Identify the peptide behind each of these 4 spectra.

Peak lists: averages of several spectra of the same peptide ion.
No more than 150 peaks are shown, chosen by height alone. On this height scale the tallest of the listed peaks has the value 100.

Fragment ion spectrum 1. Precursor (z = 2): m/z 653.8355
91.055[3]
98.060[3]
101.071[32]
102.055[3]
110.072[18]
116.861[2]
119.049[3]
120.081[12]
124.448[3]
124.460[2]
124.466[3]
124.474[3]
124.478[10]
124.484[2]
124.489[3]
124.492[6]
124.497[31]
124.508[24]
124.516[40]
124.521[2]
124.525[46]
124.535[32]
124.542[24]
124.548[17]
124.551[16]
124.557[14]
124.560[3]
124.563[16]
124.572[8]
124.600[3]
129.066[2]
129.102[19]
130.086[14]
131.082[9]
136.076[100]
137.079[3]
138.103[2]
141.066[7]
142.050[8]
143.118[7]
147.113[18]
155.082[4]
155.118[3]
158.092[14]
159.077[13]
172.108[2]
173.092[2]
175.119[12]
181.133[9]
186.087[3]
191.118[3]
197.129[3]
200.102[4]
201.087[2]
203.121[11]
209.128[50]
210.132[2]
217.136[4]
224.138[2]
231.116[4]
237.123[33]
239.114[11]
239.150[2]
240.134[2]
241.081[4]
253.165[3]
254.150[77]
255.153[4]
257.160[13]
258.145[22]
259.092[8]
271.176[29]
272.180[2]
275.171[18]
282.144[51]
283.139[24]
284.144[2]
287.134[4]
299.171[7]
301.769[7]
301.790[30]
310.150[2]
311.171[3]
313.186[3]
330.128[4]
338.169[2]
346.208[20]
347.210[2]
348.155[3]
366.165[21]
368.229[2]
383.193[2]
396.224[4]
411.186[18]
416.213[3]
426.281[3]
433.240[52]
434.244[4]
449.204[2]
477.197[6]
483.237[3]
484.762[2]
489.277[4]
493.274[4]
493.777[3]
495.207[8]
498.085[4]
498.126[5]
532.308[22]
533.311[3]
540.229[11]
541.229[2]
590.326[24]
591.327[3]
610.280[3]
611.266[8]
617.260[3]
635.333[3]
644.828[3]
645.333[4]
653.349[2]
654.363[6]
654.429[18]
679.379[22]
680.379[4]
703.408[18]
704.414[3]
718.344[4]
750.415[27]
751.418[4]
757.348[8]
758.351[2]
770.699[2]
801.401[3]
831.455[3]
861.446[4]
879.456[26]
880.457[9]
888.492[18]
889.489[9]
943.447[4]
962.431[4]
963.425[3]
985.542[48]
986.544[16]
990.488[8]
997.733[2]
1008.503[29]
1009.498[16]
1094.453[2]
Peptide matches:
1. [+57.0215]-QLEEAFVSAQK [99%]
Explained intensity: 35%
Bonds covered: 10 of 10
Protein: Tryptophan synthase beta chain (trpB, P0A879)
Position in protein: 27-37
Labelled peaks:
101.071 immonium Q
102.055 immonium E
120.081 immonium F
129.102 y1-H2O+
130.086 y1-NH3+
147.113 y1+
158.092 a1+
186.087 b1+
257.160 y2-H2O+
258.145 y2-NH3+
271.176 a2+
272.180 a2+ isotope
275.171 y2+
282.144 b2-NH3+
287.134 int. SAQ
299.171 b2+
330.128 int. EEA
346.208 y3+
347.210 y3+ isotope
348.155 int. EAF
411.186 b3-NH3+
416.213 y4-NH3+
433.240 y4+
434.244 y4+ isotope
477.197 int. EEAF
532.308 y5+
533.311 y5+ isotope
540.229 b4-NH3+
541.229 b4-NH3+ isotope
610.280 b5-H2O+
611.266 b5-NH3+
644.828 parent-H2O++
645.333 parent-H2O++ isotope
679.379 y6+
680.379 y6+ isotope
750.415 y7+
751.418 y7+ isotope
757.348 b6-H2O+
758.351 b6-H2O+ isotope
861.446 y8-H2O+
879.456 y8+
880.457 y8+ isotope
943.447 b8-H2O+
990.488 y9-H2O+
1008.503 y9+
1009.498 y9+ isotope

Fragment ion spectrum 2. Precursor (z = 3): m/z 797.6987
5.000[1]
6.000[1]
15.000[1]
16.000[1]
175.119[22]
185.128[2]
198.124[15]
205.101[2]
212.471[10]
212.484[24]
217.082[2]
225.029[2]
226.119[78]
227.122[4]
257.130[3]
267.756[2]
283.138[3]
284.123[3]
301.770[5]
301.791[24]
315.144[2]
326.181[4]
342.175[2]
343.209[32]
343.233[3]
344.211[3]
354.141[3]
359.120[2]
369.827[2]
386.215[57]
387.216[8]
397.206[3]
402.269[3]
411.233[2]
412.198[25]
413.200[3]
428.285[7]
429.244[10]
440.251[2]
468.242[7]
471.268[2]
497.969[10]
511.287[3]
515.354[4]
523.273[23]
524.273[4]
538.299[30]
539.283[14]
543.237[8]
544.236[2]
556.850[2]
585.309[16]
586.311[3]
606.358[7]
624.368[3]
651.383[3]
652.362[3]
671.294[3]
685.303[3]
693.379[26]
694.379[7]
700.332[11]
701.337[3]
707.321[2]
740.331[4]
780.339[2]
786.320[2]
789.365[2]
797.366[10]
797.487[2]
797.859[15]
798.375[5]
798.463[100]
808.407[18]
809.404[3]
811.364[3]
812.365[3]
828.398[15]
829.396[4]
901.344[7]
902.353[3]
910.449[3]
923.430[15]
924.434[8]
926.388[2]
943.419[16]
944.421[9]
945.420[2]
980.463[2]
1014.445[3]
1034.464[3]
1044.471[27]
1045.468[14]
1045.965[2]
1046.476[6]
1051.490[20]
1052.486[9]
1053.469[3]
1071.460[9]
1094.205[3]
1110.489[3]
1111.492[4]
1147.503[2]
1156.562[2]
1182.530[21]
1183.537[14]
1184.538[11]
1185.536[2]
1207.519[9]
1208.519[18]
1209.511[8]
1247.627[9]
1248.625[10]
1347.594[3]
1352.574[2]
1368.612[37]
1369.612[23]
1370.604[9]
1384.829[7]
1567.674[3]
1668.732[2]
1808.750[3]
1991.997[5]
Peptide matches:
1. VAMGGIGHTSC[+57.0215]LYTDQDNQPAR [99%]
Explained intensity: 20%
Bonds covered: 12 of 21
Protein: Bifunctional aldehyde-alcohol dehydrogenase AdhE (adhE, P0A9Q7)
Position in protein: 360-381
Labelled peaks:
175.119 y1+
326.181 y3-NH3+
343.209 y3+
344.211 y3+ isotope
359.120 int. DQD
471.268 y4+
585.309 y5+
586.311 y5+ isotope
700.332 y6+
701.337 y6+ isotope
811.364 y7-NH3+
812.365 y7-NH3+ isotope
828.398 y7+
829.396 y7+ isotope
926.388 y8-NH3+
943.419 y8+
944.421 y8+ isotope
945.420 y8+ 2nd isotope
1044.471 y9+
1045.468 y9+ isotope
1046.476 y9+ 2nd isotope
1053.469 b11-H2O+
1071.460 b11+
1207.519 y10+
1347.594 b13+
1567.674 y13+
1668.732 y14+

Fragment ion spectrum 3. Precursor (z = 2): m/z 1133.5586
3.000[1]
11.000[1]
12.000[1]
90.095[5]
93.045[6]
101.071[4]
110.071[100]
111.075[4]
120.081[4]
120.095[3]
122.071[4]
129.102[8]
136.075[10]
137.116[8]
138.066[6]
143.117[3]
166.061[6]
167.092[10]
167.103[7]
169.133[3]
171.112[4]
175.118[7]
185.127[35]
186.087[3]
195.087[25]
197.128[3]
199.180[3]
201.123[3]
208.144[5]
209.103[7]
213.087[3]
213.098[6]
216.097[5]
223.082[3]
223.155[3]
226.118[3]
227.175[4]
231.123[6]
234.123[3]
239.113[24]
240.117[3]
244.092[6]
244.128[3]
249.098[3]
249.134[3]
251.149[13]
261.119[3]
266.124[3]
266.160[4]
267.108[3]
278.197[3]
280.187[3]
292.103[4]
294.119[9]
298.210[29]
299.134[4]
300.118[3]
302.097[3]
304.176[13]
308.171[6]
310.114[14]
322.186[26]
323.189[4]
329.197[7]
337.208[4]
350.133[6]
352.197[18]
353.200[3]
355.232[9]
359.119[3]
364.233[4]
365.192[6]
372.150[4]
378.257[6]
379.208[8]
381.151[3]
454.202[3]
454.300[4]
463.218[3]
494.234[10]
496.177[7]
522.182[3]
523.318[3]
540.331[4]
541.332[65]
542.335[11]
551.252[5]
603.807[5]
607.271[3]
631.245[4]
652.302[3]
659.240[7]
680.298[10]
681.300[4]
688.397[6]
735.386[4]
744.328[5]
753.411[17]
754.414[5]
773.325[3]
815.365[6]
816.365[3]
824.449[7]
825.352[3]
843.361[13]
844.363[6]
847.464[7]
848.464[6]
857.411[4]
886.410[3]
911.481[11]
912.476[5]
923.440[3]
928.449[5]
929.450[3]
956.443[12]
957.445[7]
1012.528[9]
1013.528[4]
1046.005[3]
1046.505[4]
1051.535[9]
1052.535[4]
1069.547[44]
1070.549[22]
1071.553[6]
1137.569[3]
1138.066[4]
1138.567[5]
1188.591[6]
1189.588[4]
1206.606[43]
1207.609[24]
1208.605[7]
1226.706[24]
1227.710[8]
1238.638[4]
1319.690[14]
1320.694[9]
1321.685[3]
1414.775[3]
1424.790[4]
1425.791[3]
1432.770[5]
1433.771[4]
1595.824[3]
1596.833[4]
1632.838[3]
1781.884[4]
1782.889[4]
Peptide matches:
1. LAHGN[+0.9840]GEYLIHGTSAPDSVGLR[+0.9840] [99%]
Explained intensity: 30%
Bonds covered: 9 of 21
Protein: Probable L,D-transpeptidase YnhG (ynhG, P76193)
Position in protein: 183-204
Labelled peaks:
110.071 immonium H
111.075 immonium H isotope
136.075 immonium Y
185.127 b2+
226.118 int. SVG-H2O
244.128 int. SVG
266.124 int. AHG
300.118 int. PDS
302.097 int. N[+0.9840]GE
304.176 b3-H2O+
308.171 int. IHG
310.114 int. HGN[+0.9840]
322.186 b3+
323.189 b3+ isotope
350.133 int. GEY
359.119 int. GN[+0.9840]GE
364.233 int. LIH
379.208 b4+
381.151 int. AHGN[+0.9840]
463.218 int. GEYL
494.234 b5+
551.252 b6+
652.302 a7+
680.298 b7+
681.300 b7+ isotope
815.365 a8+
816.365 a8+ isotope
825.352 b8-H2O+
843.361 b8+
844.363 b8+ isotope
928.449 a9+
929.450 a9+ isotope
956.443 b9+
957.445 b9+ isotope
1046.005 b21++
1046.505 b21++ isotope
1188.591 b11-H2O+
1189.588 b11-H2O+ isotope

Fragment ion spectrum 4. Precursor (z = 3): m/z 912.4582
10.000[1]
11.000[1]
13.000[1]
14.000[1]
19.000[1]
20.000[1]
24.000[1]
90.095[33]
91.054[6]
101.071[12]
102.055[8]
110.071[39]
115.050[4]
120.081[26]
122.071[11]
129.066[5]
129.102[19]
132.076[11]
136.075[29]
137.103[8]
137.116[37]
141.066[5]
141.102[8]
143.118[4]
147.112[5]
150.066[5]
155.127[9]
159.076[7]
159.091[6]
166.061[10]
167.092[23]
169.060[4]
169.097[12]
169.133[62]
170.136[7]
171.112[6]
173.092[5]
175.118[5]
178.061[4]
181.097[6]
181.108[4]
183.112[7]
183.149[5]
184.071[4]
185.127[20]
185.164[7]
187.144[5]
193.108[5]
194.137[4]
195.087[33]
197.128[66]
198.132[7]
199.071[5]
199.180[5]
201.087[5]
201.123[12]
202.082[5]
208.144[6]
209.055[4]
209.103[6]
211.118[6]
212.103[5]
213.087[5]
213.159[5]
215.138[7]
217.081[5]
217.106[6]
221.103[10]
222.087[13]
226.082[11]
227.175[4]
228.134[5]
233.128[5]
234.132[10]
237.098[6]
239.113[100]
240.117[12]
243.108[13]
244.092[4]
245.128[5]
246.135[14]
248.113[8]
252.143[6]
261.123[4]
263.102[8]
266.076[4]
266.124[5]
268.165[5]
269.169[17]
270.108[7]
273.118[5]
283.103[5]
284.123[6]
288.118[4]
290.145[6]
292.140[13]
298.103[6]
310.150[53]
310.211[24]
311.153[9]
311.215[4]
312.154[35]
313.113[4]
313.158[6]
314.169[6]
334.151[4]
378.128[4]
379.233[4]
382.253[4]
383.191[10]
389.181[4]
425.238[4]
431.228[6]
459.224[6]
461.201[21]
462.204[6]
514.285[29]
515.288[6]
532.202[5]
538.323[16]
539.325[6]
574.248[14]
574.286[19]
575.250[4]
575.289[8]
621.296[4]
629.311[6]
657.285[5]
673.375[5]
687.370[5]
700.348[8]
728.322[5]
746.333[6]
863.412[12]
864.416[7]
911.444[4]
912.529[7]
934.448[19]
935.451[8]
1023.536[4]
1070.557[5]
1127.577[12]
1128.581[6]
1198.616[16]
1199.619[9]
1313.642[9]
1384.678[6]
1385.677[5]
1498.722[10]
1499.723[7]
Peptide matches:
1. ASNQGEPVILDINADAGK[+8.0142]AYADTVER[+10.0083] [99%]
Explained intensity: 18%
Bonds covered: 15 of 25
Protein: Septum site-determining protein MinD (minD, P0AEZ3)
Position in protein: 220-245
Labelled peaks:
101.071 immonium Q
102.055 immonium E
136.075 immonium Y
141.066 b2-H2O+
159.076 b2+
185.127 y1+
273.118 b3+
314.169 y2+
514.285 y4+
515.288 y4+ isotope
629.311 y5+
700.348 y6+
863.412 y7+
864.416 y7+ isotope
934.448 y8+
935.451 y8+ isotope
1070.557 y9+
1127.577 y10+
1128.581 y10+ isotope
1198.616 y11+
1199.619 y11+ isotope
1313.642 y12+
1384.678 y13+
1385.677 y13+ isotope
1498.722 y14+
1499.723 y14+ isotope

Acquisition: Organism: Escherichia coli. Spectra were acquired by HCD fragmentation.